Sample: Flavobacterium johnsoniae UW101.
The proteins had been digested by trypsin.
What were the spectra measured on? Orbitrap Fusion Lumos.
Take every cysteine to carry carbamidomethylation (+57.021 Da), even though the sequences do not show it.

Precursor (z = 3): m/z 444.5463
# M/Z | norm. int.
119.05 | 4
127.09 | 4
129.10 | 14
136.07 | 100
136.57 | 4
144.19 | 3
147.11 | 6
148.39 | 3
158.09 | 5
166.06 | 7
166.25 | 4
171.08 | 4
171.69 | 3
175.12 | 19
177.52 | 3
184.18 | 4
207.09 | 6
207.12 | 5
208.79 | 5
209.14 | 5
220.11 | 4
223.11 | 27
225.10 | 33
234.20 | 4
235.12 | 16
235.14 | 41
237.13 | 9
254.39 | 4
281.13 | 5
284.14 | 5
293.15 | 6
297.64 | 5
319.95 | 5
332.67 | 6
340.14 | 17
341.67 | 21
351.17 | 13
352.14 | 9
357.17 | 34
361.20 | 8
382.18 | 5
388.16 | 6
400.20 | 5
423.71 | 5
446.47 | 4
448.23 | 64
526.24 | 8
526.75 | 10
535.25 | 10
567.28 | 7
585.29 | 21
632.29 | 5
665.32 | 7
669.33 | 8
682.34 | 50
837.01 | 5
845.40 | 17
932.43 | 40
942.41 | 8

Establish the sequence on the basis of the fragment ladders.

Neutral precursor mass: 1330.617 Da, from m/z 444.5463 at charge 3+.

y ladder as read from the C-terminus, with water plus a proton (19.018) as the base:
y1 175.12: +156.10 = R
y2 361.20: +186.08 = W
y3 448.23: +87.03 = S
y4 585.29: +137.06 = H
y5 682.34: +97.05 = P
y6 845.40: +163.06 = Y
y7 932.43: +87.03 = S
From the last y ion to the intact peptide (MH+): 399.19 = a gap, left open

So far the sequence reads [399.19 Da]SYPHSWR, with masses in place of the unread parts.

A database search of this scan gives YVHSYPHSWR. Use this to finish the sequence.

YVH weighs 399.191, for the gap of 399.19.
Its calculated mass is 1330.621 Da, and the precursor gives 1330.617.

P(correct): 99%
Peak labels:
y1: 175.12
y2: 361.20
y3: 448.23
y4: 585.29
y4²⁺: 293.15
y5: 682.34
y5²⁺: 341.67
y6: 845.40
y7: 932.43
y8²⁺: 535.25
y8³⁺: 357.17
b3: 400.20
y1-NH3: 158.09
y4-H2O: 567.28
y4-H2O²⁺: 284.14
y5-NH3: 665.32
y5-H2O²⁺: 332.67
y8-H2O²⁺: 526.24
b3-H2O: 382.18
b5-H2O: 632.29
a2: 235.14
HS-H2O internal: 207.09
PH-CO internal: 207.12
VH-CO internal: 209.14
HS internal: 225.10
PH internal: 235.12
VH internal: 237.13
HSY internal: 388.16
imm. Y: 136.07
y8-H2O²⁺+i: 526.75